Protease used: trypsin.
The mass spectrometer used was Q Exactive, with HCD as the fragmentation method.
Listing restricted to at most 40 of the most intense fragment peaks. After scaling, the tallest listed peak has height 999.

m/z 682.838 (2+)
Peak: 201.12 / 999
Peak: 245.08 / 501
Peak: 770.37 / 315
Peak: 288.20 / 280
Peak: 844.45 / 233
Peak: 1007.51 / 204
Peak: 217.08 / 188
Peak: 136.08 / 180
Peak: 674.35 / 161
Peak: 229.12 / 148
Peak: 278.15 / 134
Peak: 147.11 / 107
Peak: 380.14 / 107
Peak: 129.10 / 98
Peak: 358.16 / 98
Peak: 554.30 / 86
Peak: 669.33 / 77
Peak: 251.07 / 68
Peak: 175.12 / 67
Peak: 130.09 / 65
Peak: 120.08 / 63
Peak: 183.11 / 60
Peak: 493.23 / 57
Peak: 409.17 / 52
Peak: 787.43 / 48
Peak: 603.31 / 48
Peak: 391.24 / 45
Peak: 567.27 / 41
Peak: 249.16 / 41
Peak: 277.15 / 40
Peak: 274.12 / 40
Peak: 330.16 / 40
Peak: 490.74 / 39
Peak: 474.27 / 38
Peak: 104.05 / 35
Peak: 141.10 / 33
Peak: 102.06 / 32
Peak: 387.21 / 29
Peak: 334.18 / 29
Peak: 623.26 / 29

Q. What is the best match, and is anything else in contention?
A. DEIYGIAEADLR
Match confidence: very strong

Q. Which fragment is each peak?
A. 102.06 imm. E, 136.08 imm. Y, 175.12 y1, 201.12 int(DL-CO), 217.08 a2, 229.12 int(DL), 245.08 b2, 249.16 int(IY-CO), 277.15 int(IY), 288.20 y2, 330.16 a3, 334.18 int(IYG), 358.16 b3, 474.27 y4, 603.31 y5, 674.35 y6, 787.43 y7, 844.45 y8, 1007.51 y9

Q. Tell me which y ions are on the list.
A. y1, y2, y4, y5, y6, y7, y8 and y9.

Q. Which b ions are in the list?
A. b2 and b3.

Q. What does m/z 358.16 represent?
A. m/z 358.16 is b3: the first 3 residues (DEI), charge 1+.

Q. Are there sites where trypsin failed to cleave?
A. None.